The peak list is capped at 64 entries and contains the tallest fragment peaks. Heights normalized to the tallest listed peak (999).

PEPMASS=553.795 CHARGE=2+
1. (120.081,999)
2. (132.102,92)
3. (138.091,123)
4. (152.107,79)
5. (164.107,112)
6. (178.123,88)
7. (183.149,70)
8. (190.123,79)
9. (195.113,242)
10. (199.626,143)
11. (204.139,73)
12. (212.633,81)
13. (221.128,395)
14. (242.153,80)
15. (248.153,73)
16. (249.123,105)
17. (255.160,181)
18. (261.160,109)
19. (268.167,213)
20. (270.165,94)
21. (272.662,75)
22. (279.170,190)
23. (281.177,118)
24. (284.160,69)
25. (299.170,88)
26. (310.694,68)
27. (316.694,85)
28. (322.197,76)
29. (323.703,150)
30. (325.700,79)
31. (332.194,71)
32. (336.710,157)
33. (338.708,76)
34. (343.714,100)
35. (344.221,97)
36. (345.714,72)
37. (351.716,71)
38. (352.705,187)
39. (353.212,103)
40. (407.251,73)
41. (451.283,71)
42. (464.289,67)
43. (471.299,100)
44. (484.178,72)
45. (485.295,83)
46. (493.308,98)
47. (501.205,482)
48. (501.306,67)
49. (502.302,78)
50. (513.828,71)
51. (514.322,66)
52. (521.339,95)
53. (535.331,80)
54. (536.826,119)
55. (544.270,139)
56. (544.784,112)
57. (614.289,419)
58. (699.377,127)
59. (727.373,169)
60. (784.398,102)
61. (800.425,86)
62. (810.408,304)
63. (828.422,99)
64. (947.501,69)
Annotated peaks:
y1 +L: 132.102
y2 +F: 279.170
b4: 501.205
b5 +L: 614.289
b6 +I: 727.373
b7 +T: 828.422
y2-H2O: 261.160
b4-NH3: 484.178
b7-H2O: 810.408
a6: 699.377
a7: 800.425
imm F: 120.081
Possible peptides:
#1 DRNDLITFL (prob. 0.99)
Elemental formula: C49H79N13O16 | Monoisotopic mass: 1105.5768 Da | Share of listed intensity explained: 37% | Bond coverage: 5 of 8 | From protein: Cytochrome c (AA0117_g7486, A0A177E083) | Protein positions: 95-103 | Neutral mass: 1105.575 Da | Specificity: one end was not made by the enzyme | Residues the ladder does not order: D1-D4

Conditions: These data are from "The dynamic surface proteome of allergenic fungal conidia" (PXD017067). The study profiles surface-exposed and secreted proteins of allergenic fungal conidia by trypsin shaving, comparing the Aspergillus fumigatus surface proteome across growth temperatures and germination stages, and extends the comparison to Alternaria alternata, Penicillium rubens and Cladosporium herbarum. Conditions of this sample: organism: Alternaria alternata; material: resting conidia. Proteolysis: trypsin. Tandem mass spectra were obtained on Q Exactive.